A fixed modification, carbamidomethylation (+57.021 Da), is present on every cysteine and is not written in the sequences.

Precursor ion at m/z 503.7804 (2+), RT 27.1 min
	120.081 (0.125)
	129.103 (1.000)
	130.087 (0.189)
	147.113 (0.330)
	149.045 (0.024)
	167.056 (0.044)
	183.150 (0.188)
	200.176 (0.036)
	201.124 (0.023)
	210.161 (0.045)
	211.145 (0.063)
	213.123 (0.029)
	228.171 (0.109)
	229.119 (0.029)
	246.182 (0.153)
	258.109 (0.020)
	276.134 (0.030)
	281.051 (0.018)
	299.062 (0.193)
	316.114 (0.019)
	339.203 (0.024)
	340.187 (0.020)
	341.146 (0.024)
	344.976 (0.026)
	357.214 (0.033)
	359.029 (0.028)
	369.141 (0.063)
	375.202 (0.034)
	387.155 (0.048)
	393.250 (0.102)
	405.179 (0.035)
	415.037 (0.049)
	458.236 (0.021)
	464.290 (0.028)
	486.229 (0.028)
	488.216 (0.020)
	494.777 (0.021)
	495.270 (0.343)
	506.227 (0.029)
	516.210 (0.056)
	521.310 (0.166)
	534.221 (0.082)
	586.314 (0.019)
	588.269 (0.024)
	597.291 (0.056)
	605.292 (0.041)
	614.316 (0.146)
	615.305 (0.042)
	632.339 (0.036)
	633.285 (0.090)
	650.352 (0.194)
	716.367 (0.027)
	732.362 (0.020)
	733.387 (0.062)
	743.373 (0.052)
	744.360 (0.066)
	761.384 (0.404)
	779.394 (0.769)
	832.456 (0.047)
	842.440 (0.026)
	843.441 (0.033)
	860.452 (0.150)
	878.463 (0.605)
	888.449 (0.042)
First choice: KVEEGAFVK
Estimated probability: 99%
Precursor mass error: -3.2 ppm | Share of listed intensity explained: 82% | Protein's organism: Homo sapiens | Precursor neutral mass: 1005.546 Da | Residues whose order the peaks leave open: none
Interpreted peaks: 147.113: y1 +K, 246.182: y2 +V, 393.250: y3 +F, 464.290: y4 +A, 521.310: y5 +G, 650.352: y6 +E, 779.394: y7 +E, 878.463: y8 +V, 228.171: b2 +KV, 357.214: b3 +E, 614.316: b6 +EGA, 761.384: b7 +F, 860.452: b8 +V, 129.103: y1-H2O, 130.087: y1-NH3, 632.339: y6-H2O, 210.161: b2-H2O, 211.145: b2-NH3, 339.203: b3-H2O, 340.187: b3-NH3, 597.291: b6-NH3, 743.373: b7-H2O, 744.360: b7-NH3, 842.440: b8-H2O, 200.176: a2, 733.387: a7, 832.456: a8, 494.777: precursor-H2O^2+, 495.270: precursor-NH3^2+, 201.124: internal VE-CO, 229.119: internal VE, 258.109: internal EGA, 276.134: internal GAF, 316.114: internal EEG, 375.202: internal GAFV, 387.155: internal EEGA, 405.179: internal EGAF, 120.081: imm. F

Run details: Sampled organism(s): Homo sapiens. Fragment ions were generated by HCD.